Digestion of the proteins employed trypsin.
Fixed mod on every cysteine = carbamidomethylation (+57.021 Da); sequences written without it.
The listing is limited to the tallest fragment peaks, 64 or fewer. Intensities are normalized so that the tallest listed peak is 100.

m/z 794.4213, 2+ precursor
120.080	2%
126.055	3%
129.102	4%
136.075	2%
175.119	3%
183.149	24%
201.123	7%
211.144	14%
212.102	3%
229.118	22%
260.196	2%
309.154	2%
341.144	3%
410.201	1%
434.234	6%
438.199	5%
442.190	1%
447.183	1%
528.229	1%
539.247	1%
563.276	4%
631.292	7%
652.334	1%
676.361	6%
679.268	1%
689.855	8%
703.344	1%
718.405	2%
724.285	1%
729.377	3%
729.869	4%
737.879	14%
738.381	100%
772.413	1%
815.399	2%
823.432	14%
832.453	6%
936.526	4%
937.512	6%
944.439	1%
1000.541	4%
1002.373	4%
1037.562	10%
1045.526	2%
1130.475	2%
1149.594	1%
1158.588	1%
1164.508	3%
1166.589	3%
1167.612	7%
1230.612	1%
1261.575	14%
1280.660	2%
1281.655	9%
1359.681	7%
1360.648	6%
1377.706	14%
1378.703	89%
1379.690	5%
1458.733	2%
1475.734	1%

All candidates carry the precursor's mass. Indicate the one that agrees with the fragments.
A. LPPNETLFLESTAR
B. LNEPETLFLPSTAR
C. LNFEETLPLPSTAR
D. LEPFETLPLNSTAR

LPPNETLFLESTAR, labeled A.

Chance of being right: 0.99
Fragment ions: 175.119 [y1] | 434.234 [y4] | 563.276 [y5] | 676.361 [y6] | 823.432 [y7] | 936.526 [y8] | 1037.562 [y9] | 1166.589 [y10] | 1280.660 [y11] | 1377.706 [y12] | 737.879 [y13^2+] | 211.144 [b2] | 652.334 [b6] | 1149.594 [y10-NH3] | 1359.681 [y12-H2O] | 729.377 [y13-NH3^2+] | 183.149 [a2] | 309.154 [int(PPN)] | 341.144 [int(PNE)] | 438.199 [int(PPNE)] | 442.190 [int(PNET)] | 539.247 [int(PPNET)] | 120.080 [imm F]